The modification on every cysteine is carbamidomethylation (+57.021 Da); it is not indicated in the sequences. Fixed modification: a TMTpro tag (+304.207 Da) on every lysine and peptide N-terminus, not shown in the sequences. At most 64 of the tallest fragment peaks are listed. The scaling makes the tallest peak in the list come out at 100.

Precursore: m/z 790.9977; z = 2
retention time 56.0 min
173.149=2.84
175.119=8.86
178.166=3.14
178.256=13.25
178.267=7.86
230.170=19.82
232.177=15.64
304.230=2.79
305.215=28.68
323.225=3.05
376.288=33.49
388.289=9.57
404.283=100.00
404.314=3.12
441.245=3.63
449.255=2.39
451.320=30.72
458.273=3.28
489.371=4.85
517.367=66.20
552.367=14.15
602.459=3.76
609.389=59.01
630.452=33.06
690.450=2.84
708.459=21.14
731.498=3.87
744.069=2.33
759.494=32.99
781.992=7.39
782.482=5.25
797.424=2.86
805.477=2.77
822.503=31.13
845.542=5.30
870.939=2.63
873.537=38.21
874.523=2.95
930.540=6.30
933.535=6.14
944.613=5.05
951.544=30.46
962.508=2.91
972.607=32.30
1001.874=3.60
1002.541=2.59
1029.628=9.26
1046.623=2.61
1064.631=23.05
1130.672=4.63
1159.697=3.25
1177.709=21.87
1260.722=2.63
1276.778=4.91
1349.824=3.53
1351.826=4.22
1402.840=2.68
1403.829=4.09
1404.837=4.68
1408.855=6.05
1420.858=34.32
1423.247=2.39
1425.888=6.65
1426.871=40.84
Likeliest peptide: VIIENVGTK (very high, 99%)
Mods: only the fixed ones | Formula: C59[13C]14H127N13[15N]4O20 | Monoisotopic mass: 1579.9794 Da | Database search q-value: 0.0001 | Source protein: Titin (Ttn, A2ASS6) | Location: 16939-16947 | Measured neutral mass: 1579.981 Da | Residues the ladder does not order: none
Labelled peaks:
173.149=2.84 none
175.119=8.86 none
178.166=3.14 none
178.256=13.25 none
178.267=7.86 none
230.170=19.82 none
232.177=15.64 none
304.230=2.79 none
305.215=28.68 whole tag
323.225=3.05 none
376.288=33.49 a1+
388.289=9.57 none
404.283=100.00 b1+
404.314=3.12 none
441.245=3.63 none
449.255=2.39 none
451.320=30.72 y1+
458.273=3.28 none
489.371=4.85 a2+
517.367=66.20 b2+
552.367=14.15 y2+
602.459=3.76 a3+
609.389=59.01 y3+
630.452=33.06 b3+
690.450=2.84 y4-H2O+
708.459=21.14 y4+
731.498=3.87 a4+
744.069=2.33 none
759.494=32.99 b4+
781.992=7.39 precursor-H2O++
782.482=5.25 precursor-NH3++
797.424=2.86 none
805.477=2.77 y5-NH3+
822.503=31.13 y5+
845.542=5.30 a5+
870.939=2.63 none
873.537=38.21 b5+
874.523=2.95 none
930.540=6.30 none
933.535=6.14 y6-H2O+
944.613=5.05 a6+
951.544=30.46 y6+
962.508=2.91 none
972.607=32.30 b6+
1001.874=3.60 none
1002.541=2.59 none
1029.628=9.26 b7+
1046.623=2.61 y7-H2O+
1064.631=23.05 y7+
1130.672=4.63 b8+
1159.697=3.25 y8-H2O+
1177.709=21.87 y8+
1260.722=2.63 none
1276.778=4.91 none
1349.824=3.53 none
1351.826=4.22 none
1402.840=2.68 none
1403.829=4.09 none
1404.837=4.68 none
1408.855=6.05 none
1420.858=34.32 none
1423.247=2.39 none
1425.888=6.65 none
1426.871=40.84 none

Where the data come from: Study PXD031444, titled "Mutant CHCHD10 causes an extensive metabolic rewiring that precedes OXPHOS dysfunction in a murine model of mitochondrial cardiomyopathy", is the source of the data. The sample was taken from Mus musculus. Sample details: material: heart. Digest: trypsin. MS instrument: Orbitrap Fusion Lumos | fragmentation: HCD.